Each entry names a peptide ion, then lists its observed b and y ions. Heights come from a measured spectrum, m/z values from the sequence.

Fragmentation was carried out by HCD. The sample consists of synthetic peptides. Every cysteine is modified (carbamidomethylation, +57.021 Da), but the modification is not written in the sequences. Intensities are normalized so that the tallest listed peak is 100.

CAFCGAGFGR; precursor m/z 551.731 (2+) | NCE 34
BEGIN PEAKS
175.119=11.00 y1
232.075=66.99 b2
232.140=7.00 y2
362.663=6.00 y7++
379.143=40.99 b3
379.209=4.00 y3
436.230=23.00 y4
507.267=15.00 y5
564.289=81.98 y6
724.320=93.99 y7
871.388=100.00 y8
942.425=17.00 y9
END PEAKS

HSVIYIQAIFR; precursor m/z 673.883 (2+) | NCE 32
BEGIN PEAKS
175.119=14.00 y1
225.098=100.00 b2
322.187=5.00 y2
324.167=38.99 b3
435.271=4.00 y3
437.251=21.00 b4
506.309=10.00 y4
600.314=11.00 b5
634.367=21.00 y5
713.398=4.00 b6
747.451=33.01 y6
841.457=2.00 b7
910.515=89.99 y7
912.494=4.00 b8
1023.599=85.01 y8
1025.578=3.00 b9
1122.667=85.01 y9
1209.699=93.02 y10
END PEAKS

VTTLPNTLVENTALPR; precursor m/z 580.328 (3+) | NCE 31
BEGIN PEAKS
175.119=36.60 y1
201.123=60.99 b2
272.172=58.54 y2
279.174=4.88 y5++
302.171=12.19 b3
385.256=41.46 y3
415.255=4.88 b4
456.293=68.31 y4
557.341=46.34 y5
626.351=2.44 b6
662.865=2.44 y12++
671.383=80.47 y6
727.398=2.44 b7
800.426=100.00 y7
899.495=60.99 y8
1012.579=7.32 y9
1113.626=4.88 y10
END PEAKS

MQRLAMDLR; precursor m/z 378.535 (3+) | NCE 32
BEGIN PEAKS
175.119=17.00 y1
208.607=3.00 b3++
260.106=1.00 b2
288.203=100.00 y2
403.230=11.00 y3
416.207=8.00 b3
437.750=3.00 y7++
501.779=14.00 y8++
529.292=3.00 b4
534.270=8.00 y4
600.329=7.00 b5
605.308=6.00 y5
718.392=4.00 y6
END PEAKS

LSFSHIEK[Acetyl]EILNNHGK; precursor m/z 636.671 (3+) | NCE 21
BEGIN PEAKS
147.113=26.00 y1
201.123=21.00 b2
341.685=8.00 y6++
398.227=27.00 y7++
455.236=7.00 y4
492.761=13.00 b8++
569.279=56.01 y5
613.824=46.00 b10++
668.865=30.00 y11++
682.363=81.01 y6
737.394=36.01 y12++
780.910=54.00 y13++
795.447=34.01 y7
852.939=33.01 b14++
854.444=100.00 y14++
897.960=85.01 y15++
984.515=8.00 b8
1113.557=56.98 b9
1226.642=10.00 b10
END PEAKS

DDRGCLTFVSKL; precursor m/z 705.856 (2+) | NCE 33
BEGIN PEAKS
132.102=14.66 y1
231.061=2.67 b2
260.197=85.35 y2
347.229=73.34 y3
387.162=12.00 b3
409.677=17.33 b7++
444.184=4.00 b4
446.297=12.00 y4
483.211=8.00 b8++
532.745=4.00 b9++
576.261=6.67 b10++
590.829=9.33 y10++
593.366=8.00 y5
604.214=9.33 b5
648.342=26.66 y11++
694.413=2.67 y6
717.298=16.00 b6
818.346=53.32 b7
965.415=94.68 b8
1024.550=2.67 y9
1064.483=100.00 b9
1151.515=61.33 b10
1279.610=2.67 b11
END PEAKS

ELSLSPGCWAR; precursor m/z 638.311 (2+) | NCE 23
BEGIN PEAKS
175.119=2.00 y1
243.134=12.00 b2
246.156=2.00 y2
330.166=12.00 b3
373.674=9.00 y6++
417.190=11.00 y7++
432.235=3.00 y3
443.250=4.00 b4
473.732=1.00 y8++
517.248=5.00 y9++
530.282=13.00 b5
573.790=2.00 y10++
592.266=1.00 y4
649.287=4.00 y5
746.340=100.00 y6
833.372=50.00 y7
946.456=10.00 y8
1033.488=22.00 y9
END PEAKS

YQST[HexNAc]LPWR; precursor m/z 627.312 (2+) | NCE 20
BEGIN PEAKS
292.129=100.00 b2
379.161=7.00 b3
458.251=27.00 y3
571.335=12.00 y4
875.462=5.00 y5
962.494=70.02 y6
END PEAKS

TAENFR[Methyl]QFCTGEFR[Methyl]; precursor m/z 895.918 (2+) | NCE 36
BEGIN PEAKS
173.092=36.01 b2
189.135=60.01 y1
302.135=7.00 b3
336.203=100.00 y2
416.178=7.00 b4
522.267=9.00 y4
688.332=8.00 y10++
733.363=9.00 b6
745.354=27.00 y11++
783.345=29.00 y6
930.414=38.99 y7
1058.472=64.01 y8
1455.632=46.00 b12
1602.701=9.00 b13
END PEAKS

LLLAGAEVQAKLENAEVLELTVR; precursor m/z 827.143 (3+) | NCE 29
BEGIN PEAKS
175.119=10.00 y1
227.175=100.00 b2
274.187=5.00 y2
340.259=35.01 b3
375.235=11.00 y3
411.297=10.00 b4
488.319=13.00 y4
539.355=5.00 b6
617.362=24.00 y5
668.398=5.00 b7
730.446=36.01 y6
757.433=10.00 y13++
767.466=3.00 b8
792.951=12.00 y14++
829.514=22.00 y7
856.981=13.00 y15++
895.525=4.00 b9
906.515=22.00 y16++
958.557=23.00 y8
966.562=6.00 b10
971.036=24.00 y17++
996.554=4.00 b19++
1006.555=20.00 y18++
1029.594=11.00 y9
1035.066=87.01 y19++
1070.584=89.99 y20++
1103.620=2.00 b21++
1127.126=68.99 y21++
1143.637=17.00 y10
1183.668=6.00 y22++
1272.679=22.00 y11
1336.783=2.00 b13
1385.763=20.00 y12
1513.858=8.00 y13
1584.896=7.00 y14
1712.954=6.00 y15
END PEAKS

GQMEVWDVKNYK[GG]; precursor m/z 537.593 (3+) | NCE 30
BEGIN PEAKS
131.081=6.00 y1++
186.087=100.00 b2
261.156=32.01 y1
317.128=5.00 b3
383.216=5.00 y5++
424.219=17.00 y2
440.730=3.00 y6++
446.170=5.00 b4
533.769=21.00 y7++
538.262=13.00 y3
545.239=4.00 b5
583.304=15.00 y8++
647.825=6.00 y9++
666.357=32.01 y4
713.345=9.00 y10++
765.425=29.00 y5
880.452=50.98 y6
1066.532=50.00 y7
1165.600=16.00 y8
END PEAKS

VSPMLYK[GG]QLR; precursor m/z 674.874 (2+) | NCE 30
BEGIN PEAKS
175.119=6.00 y1
187.108=4.00 b2
288.203=2.00 y2
411.235=1.00 y5++
415.201=2.00 b4
416.262=5.00 y3
467.777=3.00 y6++
528.285=2.00 b5
533.297=3.00 y7++
581.824=100.00 y8++
625.340=11.00 y9++
658.399=12.00 y4
821.463=31.01 y5
934.547=31.01 y6
1065.587=12.00 y7
1162.640=14.00 y8
1249.672=2.00 y9
END PEAKS

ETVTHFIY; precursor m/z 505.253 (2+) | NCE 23
BEGIN PEAKS
182.081=100.00 y1
231.098=4.00 b2
295.165=36.01 y2
358.174=5.00 b6++
390.208=3.00 y6++
431.214=2.00 b4
568.273=2.00 b5
579.293=2.00 y4
680.340=10.00 y5
715.341=16.00 b6
779.409=13.00 y6
828.425=37.99 b7
END PEAKS